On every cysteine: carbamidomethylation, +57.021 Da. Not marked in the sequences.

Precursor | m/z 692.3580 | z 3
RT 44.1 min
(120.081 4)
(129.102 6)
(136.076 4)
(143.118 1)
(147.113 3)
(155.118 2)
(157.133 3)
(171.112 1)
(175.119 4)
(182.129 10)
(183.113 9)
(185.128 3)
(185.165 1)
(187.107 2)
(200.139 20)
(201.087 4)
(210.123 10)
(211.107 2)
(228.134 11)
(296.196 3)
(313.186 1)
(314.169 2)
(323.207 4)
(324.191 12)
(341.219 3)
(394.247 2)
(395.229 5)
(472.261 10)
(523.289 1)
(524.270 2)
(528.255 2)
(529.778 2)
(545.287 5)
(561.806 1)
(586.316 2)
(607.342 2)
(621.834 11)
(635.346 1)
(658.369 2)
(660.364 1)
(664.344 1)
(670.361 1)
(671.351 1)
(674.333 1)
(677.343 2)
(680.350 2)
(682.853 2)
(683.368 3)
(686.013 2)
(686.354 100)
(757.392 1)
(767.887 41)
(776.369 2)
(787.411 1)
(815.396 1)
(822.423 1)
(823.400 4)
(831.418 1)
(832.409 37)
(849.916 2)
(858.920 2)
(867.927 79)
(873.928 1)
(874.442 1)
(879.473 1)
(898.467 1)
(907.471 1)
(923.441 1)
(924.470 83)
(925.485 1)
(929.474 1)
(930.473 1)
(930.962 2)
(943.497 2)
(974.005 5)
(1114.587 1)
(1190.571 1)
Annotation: 175.12 y1 +R, 545.29 y4 +PCI, 658.37 y5 +L, 787.41 y6 +E, 472.26 y7^2+ +R, 529.78 y8^2+ +D, 586.32 y9^2+ +L, 621.83 y10^2+ +A, 686.35 y11^2+ +E, 767.89 y12^2+ +Y, 832.41 y13^2+ +E, 867.93 y14^2+ +A, 924.47 y15^2+ +I, 974.01 y16^2+ +V, 228.13 b2 +QV, 341.22 b3 +I, 528.26 y4-NH3, 823.40 y13-H2O^2+, 858.92 y14-H2O^2+, 210.12 b2-H2O, 211.11 b2-NH3, 323.21 b3-H2O, 324.19 b3-NH3, 394.25 b4-H2O, 395.23 b4-NH3, 523.29 b5-H2O, 524.27 b5-NH3, 815.40 b7-H2O, 200.14 a2, 157.13 int. IA-CO, 185.13 int. IA, 201.09 int. AE, 314.17 int. IAE, 136.08 Imm-Y
Top hit: QVIAEYEALDRELPCIR
Match confidence: 99%
Next best: none
Modified residues: only the fixed ones; Chemical formula: C90H147N25O29S; Calculated monoisotopic mass: 2074.0517 Da; Error: +0.2 ppm; Bond coverage: 14 of 16; Residues whose order the peaks leave open: P14-I16

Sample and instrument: Sample details: run type: standard. Spectra were acquired by HCD fragmentation. Source: synthetic peptides.